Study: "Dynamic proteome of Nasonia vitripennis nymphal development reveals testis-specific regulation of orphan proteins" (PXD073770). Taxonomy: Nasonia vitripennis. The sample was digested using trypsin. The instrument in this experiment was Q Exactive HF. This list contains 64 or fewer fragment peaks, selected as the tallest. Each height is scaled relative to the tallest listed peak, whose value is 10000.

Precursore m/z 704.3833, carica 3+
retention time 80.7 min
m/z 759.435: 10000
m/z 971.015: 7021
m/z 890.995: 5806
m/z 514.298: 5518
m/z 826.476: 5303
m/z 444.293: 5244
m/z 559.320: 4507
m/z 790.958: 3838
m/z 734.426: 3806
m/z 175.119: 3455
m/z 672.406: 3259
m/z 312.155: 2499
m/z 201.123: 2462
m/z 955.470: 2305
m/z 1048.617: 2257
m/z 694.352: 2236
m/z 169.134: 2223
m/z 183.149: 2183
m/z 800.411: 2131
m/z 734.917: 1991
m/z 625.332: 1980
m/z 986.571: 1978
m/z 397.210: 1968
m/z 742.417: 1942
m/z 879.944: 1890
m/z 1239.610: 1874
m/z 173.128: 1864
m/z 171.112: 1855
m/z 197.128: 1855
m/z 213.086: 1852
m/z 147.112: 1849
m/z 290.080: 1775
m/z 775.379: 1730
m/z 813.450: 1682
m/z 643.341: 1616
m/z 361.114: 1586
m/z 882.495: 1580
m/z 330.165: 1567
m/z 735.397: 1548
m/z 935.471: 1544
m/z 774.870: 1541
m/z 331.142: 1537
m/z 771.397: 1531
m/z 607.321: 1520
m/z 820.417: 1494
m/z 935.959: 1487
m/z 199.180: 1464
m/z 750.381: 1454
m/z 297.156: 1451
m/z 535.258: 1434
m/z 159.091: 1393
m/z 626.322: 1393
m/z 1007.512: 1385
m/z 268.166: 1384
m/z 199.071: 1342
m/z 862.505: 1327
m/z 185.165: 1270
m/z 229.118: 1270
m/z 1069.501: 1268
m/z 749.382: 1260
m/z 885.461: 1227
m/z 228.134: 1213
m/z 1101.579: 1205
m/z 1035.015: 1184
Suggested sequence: GIC(cam)EAIRPLDNLSIDGLVR
Posterior probability: 0.99
Molecular formula: C90H155N27O29S; Monoisotopic mass: 2110.1205 Da; Mass error: +3.6 ppm; Share of listed intensity explained: 51%; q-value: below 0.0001; Measured neutral mass: 2110.128 Da; Residues whose order the peaks leave open: G1-I2, P8-L9, G16-V18
Identified fragments: y7 = 759.435 | y17^2 = 971.015 | y16^2 = 890.995 | y15^2 = 826.476 | y4 = 444.293 | y5 = 559.320 | y14^2 = 790.958 | y13^2 = 734.426 | y1 = 175.119 | y6 = 672.406 | int(LS) = 201.123 | b7 = 800.411 | y9 = 986.571 | y7-NH3 = 742.417 | b11 = 1239.610 | int(LS-CO) = 173.128 | b2 = 171.112 | int(C(cam)E) = 290.080 | y16-NH3^2 = 882.495 | b3 = 331.142 | int(LD) = 229.118 | int(NL) = 228.134 | y10 = 1101.579